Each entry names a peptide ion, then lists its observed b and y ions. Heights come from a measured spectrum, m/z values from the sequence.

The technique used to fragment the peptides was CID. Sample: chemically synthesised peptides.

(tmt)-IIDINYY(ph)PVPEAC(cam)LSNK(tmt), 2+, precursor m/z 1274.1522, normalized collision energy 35
376.276  7 = y1,
456.338  11 = b2,
490.319  5 = y2,
571.365  82 = b3,
577.351  6 = y3,
672.363  1 = y10++,
684.449  37 = b4,
690.435  8 = y4,
798.492  45 = b5,
850.465  14 = y5,
875.410  3 = y12++,
921.503  22 = y6,
932.431  3 = y13++,
961.556  39 = b6,
988.973  3 = y14++,
1046.487  4 = y15++,
1050.545  6 = y7,
1103.029  4 = y16++,
1147.598  100 = y8,
1204.585  67 = b7,
1246.666  12 = y9,
1301.638  4 = b8,
1343.719  85 = y10,
1400.706  37 = b9,
1497.759  2 = b10,
1586.749  30 = y11,
1626.802  9 = b11,
1697.839  4 = b12,
1749.812  22 = y12,
1857.870  2 = b13,
1863.855  17 = y13,
1970.954  3 = b14,
1976.939  15 = y14

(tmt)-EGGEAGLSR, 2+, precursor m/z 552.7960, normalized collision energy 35
175.119  14 = y1,
262.151  4 = y2,
359.213  26 = b1,
375.235  3 = y3,
416.234  8 = b2,
432.257  6 = y4,
473.256  15 = b3,
503.294  100 = y5,
602.298  84 = b4,
632.336  3 = y6,
673.335  22 = b5,
689.358  7 = y7,
730.357  65 = b6,
746.379  60 = y8,
843.441  46 = b7,
930.473  30 = b8

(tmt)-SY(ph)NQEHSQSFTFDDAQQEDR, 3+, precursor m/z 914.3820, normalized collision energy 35
290.146  5 = y2,
317.202  3 = b1,
419.188  7 = y3,
534.721  52 = b6++,
547.247  18 = y4,
560.232  10 = b2,
562.236  2 = y9++,
578.237  42 = b7++,
642.266  60 = b8++,
674.275  16 = b3,
675.306  19 = y5,
685.782  12 = b9++,
686.294  14 = y11++,
729.810  16 = y12++,
746.343  100 = y6,
759.317  8 = b10++,
793.840  1 = y13++,
802.333  50 = b4,
809.840  7 = b11++,
837.356  9 = y14++,
861.370  98 = y7,
883.375  36 = b12++,
905.885  22 = y15++,
931.376  85 = b5,
940.888  66 = b13++,
970.406  8 = y16++,
976.397  54 = y8,
998.402  94 = b14++,
1033.920  11 = b15++,
1034.436  18 = y17++,
1068.435  31 = b6,
1091.457  4 = y18++,
1097.949  27 = b16++,
1123.465  64 = y9,
1155.467  4 = b7,
1161.979  13 = b17++,
1212.972  3 = y19++,
1224.513  76 = y10,
1226.500  40 = b18++,
1284.014  53 = b19++,
1371.581  35 = y11,
1458.613  37 = y12,
1517.626  1 = b10,
1586.672  9 = y13,
1673.704  20 = y14

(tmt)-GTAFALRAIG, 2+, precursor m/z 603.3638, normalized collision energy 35
189.123  1 = y2,
287.192  5 = b1,
388.239  10 = b2,
409.748  1 = y8++,
416.262  6 = y4,
459.276  23 = b3,
460.272  11 = y9++,
473.787  100 = b7++,
509.306  54 = b8++,
529.346  10 = y5,
565.848  46 = b9++,
606.345  10 = b4,
677.382  57 = b5,
747.451  12 = y7,
790.466  27 = b6,
818.488  15 = y8,
919.536  10 = y9,
1017.604  2 = b8

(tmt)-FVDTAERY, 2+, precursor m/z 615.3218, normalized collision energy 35
338.182  16 = y2,
377.239  8 = b1,
467.225  1 = y3,
476.307  15 = b2,
524.785  32 = b7++,
538.262  3 = y4,
591.334  100 = b3,
639.310  91 = y5,
692.382  7 = b4,
754.337  5 = y6,
763.419  14 = b5,
853.405  12 = y7,
892.461  26 = b6

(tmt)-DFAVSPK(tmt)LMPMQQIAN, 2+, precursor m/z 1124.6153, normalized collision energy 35
345.197  5 = b1,
492.266  4 = b2,
563.303  11 = b3,
662.371  18 = b4,
704.340  1 = y6,
724.423  20 = b9++,
749.403  28 = b5,
750.417  3 = y11++,
772.949  5 = b10++,
793.933  9 = y12++,
801.392  12 = y7,
838.469  14 = b11++,
843.468  4 = y13++,
846.456  6 = b6,
902.499  24 = b12++,
932.433  3 = y8,
952.520  5 = y15++,
966.528  100 = b13++,
1023.070  90 = b14++,
1045.517  5 = y9,
1058.589  76 = b15++,
1203.714  12 = b7,
1316.798  25 = b8,
1447.838  34 = b9,
1499.828  16 = y11,
1544.891  4 = b10,
1586.860  3 = y12,
1675.932  2 = b11,
1904.034  2 = y15

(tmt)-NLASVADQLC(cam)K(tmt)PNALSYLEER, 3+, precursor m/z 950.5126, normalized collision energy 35
273.648  1 = y4++,
304.162  10 = y2,
344.213  11 = b1,
398.695  1 = y6++,
433.204  3 = y3,
455.237  1 = y7++,
457.297  13 = b2,
490.756  1 = y8++,
528.334  18 = b3,
546.288  4 = y4,
596.304  3 = y10++,
615.366  13 = b4,
709.352  7 = y5,
714.435  17 = b5,
774.933  17 = y11++,
785.472  15 = b6,
796.384  14 = y6,
829.969  59 = b11++,
854.948  18 = y12++,
878.495  7 = b12++,
900.499  100 = b7,
909.468  17 = y7,
911.490  13 = y13++,
935.516  21 = b13++,
971.035  10 = b14++,
975.519  56 = y14++,
980.505  8 = y8,
1027.577  21 = b15++,
1028.557  11 = b8,
1033.033  8 = y15++,
1068.552  10 = y16++,
1071.093  13 = b16++,
1094.548  6 = y9,
1118.086  10 = y17++,
1141.641  10 = b9,
1152.625  11 = b17++,
1161.602  15 = y18++,
1191.600  66 = y10,
1197.120  41 = y19++,
1209.167  8 = b18++,
1253.662  25 = y20++,
1273.688  41 = b19++,
1301.672  17 = b10,
1338.209  41 = b20++,
1548.858  4 = y11,
1658.930  3 = b11,
1708.889  4 = y12,
1821.973  1 = y13

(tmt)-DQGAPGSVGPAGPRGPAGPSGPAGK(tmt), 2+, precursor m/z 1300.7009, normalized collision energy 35
376.276  1 = y1,
433.297  4 = y2,
473.256  5 = b2,
530.277  13 = b3,
601.387  31 = y4,
658.409  9 = y5,
698.367  2 = b5,
717.904  2 = y14++,
745.441  2 = y6,
755.389  4 = b6,
801.949  3 = y16++,
830.460  9 = y17++,
842.493  21 = y7,
879.958  5 = b18++,
899.515  18 = y8,
923.510  10 = y19++,
941.489  11 = b8,
952.021  2 = y20++,
970.552  3 = y9,
972.000  2 = b20++,
998.510  8 = b9,
1000.547  65 = y21++,
1036.066  10 = y22++,
1064.577  10 = y23++,
1067.605  9 = y10,
1084.556  6 = b23++,
1113.067  3 = b24++,
1124.626  16 = y11,
1128.606  100 = y24++,
1166.600  7 = b11,
1223.622  12 = b12,
1280.727  2 = y12,
1377.780  10 = y13,
1434.802  18 = y14,
1476.776  8 = b14,
1505.839  4 = y15,
1533.797  4 = b15,
1602.891  12 = y16,
1659.913  31 = y17,
1701.887  8 = b17,
1758.908  12 = b18,
1846.013  5 = y19,
1903.035  2 = y20,
1942.993  3 = b20,
2000.015  16 = b21

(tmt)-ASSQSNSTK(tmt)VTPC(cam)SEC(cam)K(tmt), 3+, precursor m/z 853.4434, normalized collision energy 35
301.207  4 = b1,
376.276  5 = y1,
388.239  4 = b2,
475.271  4 = b3,
505.236  6 = y6++,
536.306  16 = y2,
555.760  2 = y7++,
603.330  6 = b4,
665.349  5 = y3,
675.375  72 = b9++,
690.362  4 = b5,
724.909  43 = b10++,
752.381  14 = y4,
775.433  100 = b11++,
783.923  12 = y9++,
804.405  8 = b6,
823.959  14 = b12++,
834.447  6 = y10++,
877.963  8 = y11++,
891.437  5 = b7,
903.975  3 = b13++,
912.412  7 = y5,
934.984  4 = y12++,
947.491  6 = b14++,
978.500  11 = y13++,
992.485  7 = b8,
1009.464  96 = y6,
1012.012  28 = b15++,
1042.529  5 = y14++,
1086.046  10 = y15++,
1092.027  8 = b16++,
1110.512  34 = y7,
1129.562  21 = y16++,
1209.581  13 = y8,
1349.743  4 = b9,
1448.811  4 = b10,
1549.859  6 = b11

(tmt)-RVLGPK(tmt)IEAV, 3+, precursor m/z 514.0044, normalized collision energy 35
189.123  10 = y2,
193.639  20 = b1++,
243.174  10 = b2++,
299.716  40 = b3++,
328.226  30 = b4++,
386.271  10 = b1,
431.250  10 = y4,
443.284  30 = y6++,
471.795  10 = y7++,
555.382  40 = b6++,
598.424  60 = b3,
611.924  50 = b7++,
655.445  40 = b4,
676.445  100 = b8++,
711.964  70 = b9++,
885.561  10 = y6,
942.582  10 = y7

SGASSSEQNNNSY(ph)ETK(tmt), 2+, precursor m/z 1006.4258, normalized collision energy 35
303.130  1 = b4,
376.276  44 = y1,
390.162  2 = b5,
477.194  49 = b6,
606.237  68 = b7,
639.782  3 = y8++,
703.811  17 = y9++,
734.295  22 = b8,
768.332  8 = y10++,
811.848  29 = y11++,
848.338  31 = b9,
849.396  63 = y4,
855.365  40 = y12++,
898.880  36 = y13++,
934.399  42 = y14++,
936.428  100 = y5,
962.381  66 = b10,
1050.471  74 = y6,
1076.424  24 = b11,
1163.456  9 = b12,
1164.514  77 = y7,
1278.557  94 = y8,
1406.486  13 = b13,
1535.528  22 = b14,
1622.690  11 = y11,
1636.576  11 = b15

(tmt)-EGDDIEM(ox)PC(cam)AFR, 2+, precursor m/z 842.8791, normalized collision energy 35
322.187  2 = y2,
359.213  9 = b1,
393.224  2 = y3,
416.234  3 = b2,
531.261  90 = b3,
553.255  2 = y4,
646.288  100 = b4,
650.308  21 = y5,
759.372  13 = b5,
797.343  36 = y6,
888.415  51 = b6,
926.386  6 = y7,
1035.450  21 = b7,
1039.470  47 = y8,
1154.497  46 = y9,
1269.524  1 = y10,
1292.534  2 = b9,
1326.545  8 = y11,
1363.571  4 = b10,
1510.639  6 = b11

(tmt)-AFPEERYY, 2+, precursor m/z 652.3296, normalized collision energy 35
301.207  23 = b1,
345.145  5 = y2,
448.276  42 = b2,
480.261  65 = b6++,
501.246  29 = y3,
502.230  4 = y7++,
545.328  3 = b3,
561.793  25 = b7++,
630.288  100 = y4,
674.371  91 = b4,
759.331  2 = y5,
803.414  28 = b5,
856.384  37 = y6,
1003.452  23 = y7